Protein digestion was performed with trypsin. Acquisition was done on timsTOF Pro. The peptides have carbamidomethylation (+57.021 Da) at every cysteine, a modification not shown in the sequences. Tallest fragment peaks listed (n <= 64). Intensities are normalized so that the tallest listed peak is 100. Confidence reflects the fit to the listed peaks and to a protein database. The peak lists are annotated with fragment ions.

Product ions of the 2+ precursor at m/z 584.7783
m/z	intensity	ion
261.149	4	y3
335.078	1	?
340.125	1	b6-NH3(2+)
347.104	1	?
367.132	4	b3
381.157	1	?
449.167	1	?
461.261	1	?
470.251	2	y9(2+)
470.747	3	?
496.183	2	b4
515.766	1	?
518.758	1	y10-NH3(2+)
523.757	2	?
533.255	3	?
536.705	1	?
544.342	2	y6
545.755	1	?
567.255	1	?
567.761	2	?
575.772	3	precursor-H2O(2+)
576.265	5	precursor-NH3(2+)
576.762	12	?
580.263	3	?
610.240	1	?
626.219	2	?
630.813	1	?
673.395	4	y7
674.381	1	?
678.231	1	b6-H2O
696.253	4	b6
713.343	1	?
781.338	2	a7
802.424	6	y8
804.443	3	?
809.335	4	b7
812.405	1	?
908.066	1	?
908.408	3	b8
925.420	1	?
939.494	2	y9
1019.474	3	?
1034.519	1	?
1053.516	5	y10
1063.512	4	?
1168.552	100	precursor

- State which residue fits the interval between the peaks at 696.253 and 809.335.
  Subtraction gives 113.082, which matches the residue mass of leucine or isoleucine (L/I) (113.084).

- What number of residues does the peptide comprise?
  It has 11 residues.

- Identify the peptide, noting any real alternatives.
    DNHEEALVGGK (secure, 99%)